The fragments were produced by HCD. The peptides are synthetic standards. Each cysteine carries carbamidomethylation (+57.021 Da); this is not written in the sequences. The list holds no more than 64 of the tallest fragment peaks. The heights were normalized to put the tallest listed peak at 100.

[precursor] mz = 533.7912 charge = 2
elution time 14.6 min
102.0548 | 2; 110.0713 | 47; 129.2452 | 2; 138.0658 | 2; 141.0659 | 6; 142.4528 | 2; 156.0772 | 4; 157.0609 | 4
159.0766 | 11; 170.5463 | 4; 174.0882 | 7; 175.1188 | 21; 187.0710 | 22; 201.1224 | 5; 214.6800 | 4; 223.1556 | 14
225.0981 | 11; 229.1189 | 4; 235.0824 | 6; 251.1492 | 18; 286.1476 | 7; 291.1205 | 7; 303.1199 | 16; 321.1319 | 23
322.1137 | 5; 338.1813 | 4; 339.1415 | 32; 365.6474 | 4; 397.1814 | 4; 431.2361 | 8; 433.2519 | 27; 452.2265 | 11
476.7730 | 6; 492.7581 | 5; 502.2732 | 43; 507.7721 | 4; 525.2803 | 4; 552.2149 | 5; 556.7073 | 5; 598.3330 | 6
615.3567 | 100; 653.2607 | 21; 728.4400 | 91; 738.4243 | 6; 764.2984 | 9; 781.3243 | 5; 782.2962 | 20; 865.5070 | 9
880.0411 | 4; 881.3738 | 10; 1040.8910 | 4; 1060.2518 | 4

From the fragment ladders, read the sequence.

Precursor at m/z 533.7912 and 2+, hence neutral mass 1065.568 Da.

y ions: C-terminus first, starting mass water plus a proton (19.018):
y1 175.1188: +156.1010 = R
y3 431.2361: +256.1173 = possibly Q + Q
y4 502.2732: +71.0371 = A
y5 615.3567: +113.0835 = L/I
y6 728.4400: +113.0833 = L/I
y7 865.5070: +137.0670 = H
What is left from the last y ion to MH+: 201.07 = perhaps N + S (order unknown)

Stepping through the b ions from the N-terminus, beginning from a proton (1.007):
b ion 339.1415: +338.1342 = a stretch of undetermined residues
b ion 452.2265: +113.0850 = L/I

Sequence with mass gaps: [gap 201.07]HLLA[gap 256.1173]R. Any L could be I.

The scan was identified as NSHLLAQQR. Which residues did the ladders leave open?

201.07: NS, 201.075 by calculation
256.1173: QQ, 256.117 by calculation
Peptide mass: 1065.568 Da (calculated).

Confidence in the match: secure, 99%
Ion assignments:
y(1)+ 175.1188
y(3)+ 431.2361
y(4)+ 502.2732
y(5)+ 615.3567
y(6)+ 728.4400
y(7)+ 865.5070
y(7)++ 433.2519
y(8)++ 476.7730
b(3)+ 339.1415
b(4)+ 452.2265
y(2)-NH3+ 286.1476
y(5)-NH3+ 598.3330
b(3)-H2O+ 321.1319
b(3)-NH3+ 322.1137
a(2)+ 174.0882
parent-NH3++ 525.2803
HL-CO internal 223.1556
SH internal 225.0981
HL internal 251.1492
SHL internal 338.1813
H immonium 110.0713